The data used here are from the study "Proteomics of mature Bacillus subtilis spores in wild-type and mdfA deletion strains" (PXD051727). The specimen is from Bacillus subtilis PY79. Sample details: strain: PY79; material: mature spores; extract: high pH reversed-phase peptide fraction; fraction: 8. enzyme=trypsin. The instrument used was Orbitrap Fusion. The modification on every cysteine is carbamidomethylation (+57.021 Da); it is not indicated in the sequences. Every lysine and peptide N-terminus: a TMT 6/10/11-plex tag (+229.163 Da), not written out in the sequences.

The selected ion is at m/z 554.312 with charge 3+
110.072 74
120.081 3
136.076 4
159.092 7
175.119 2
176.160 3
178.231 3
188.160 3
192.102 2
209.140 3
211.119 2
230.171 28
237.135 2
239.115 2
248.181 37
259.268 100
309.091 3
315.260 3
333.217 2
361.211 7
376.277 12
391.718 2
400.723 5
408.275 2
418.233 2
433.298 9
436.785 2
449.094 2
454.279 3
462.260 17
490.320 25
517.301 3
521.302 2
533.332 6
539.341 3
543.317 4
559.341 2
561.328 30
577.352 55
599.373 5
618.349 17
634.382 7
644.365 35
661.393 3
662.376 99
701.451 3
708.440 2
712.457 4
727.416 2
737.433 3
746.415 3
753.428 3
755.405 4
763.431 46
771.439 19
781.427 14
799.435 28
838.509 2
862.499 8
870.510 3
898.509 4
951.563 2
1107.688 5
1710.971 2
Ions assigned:
| m/z | ion |
|---|---|
| 376.277 | y1 |
| 433.298 | y2 |
| 490.320 | y3 |
| 577.352 | y4 |
| 763.431 | y5 |
| 862.499 | y6 |
| 361.211 | b1 |
| 462.260 | b2 |
| 561.328 | b3 |
| 662.376 | b4 |
| 799.435 | b5 |
| 898.509 | b6 |
| 559.341 | y4-H2O |
| 543.317 | b3-H2O |
| 644.365 | b4-H2O |
| 781.427 | b5-H2O |
| 333.217 | a1 |
| 533.332 | a3 |
| 634.382 | a4 |
| 771.439 | a5 |
| 870.510 | a6 |
| 209.140 | internal HV-CO |
| 211.119 | internal TH-CO |
| 237.135 | internal HV |
| 239.115 | internal TH |
| 110.072 | immonium H |
| 159.092 | immonium W |
| 230.171 | cleaved tag |
Proposed sequence: MTVTHVWSGGK - very high
PTMs: only the fixed ones
Elemental formula: C69[13C]8H123N17[15N]2O19S
Monoisotopic mass: 1659.9172 Da
Share of listed intensity explained: 69%
Bonds covered: 10 of 10
Protein match: Calcium-transporting ATPase (yloB, O34431)
Species: Bacillus subtilis
Precursor neutral mass: 1659.914 Da
Order not fixed by the main ion series: none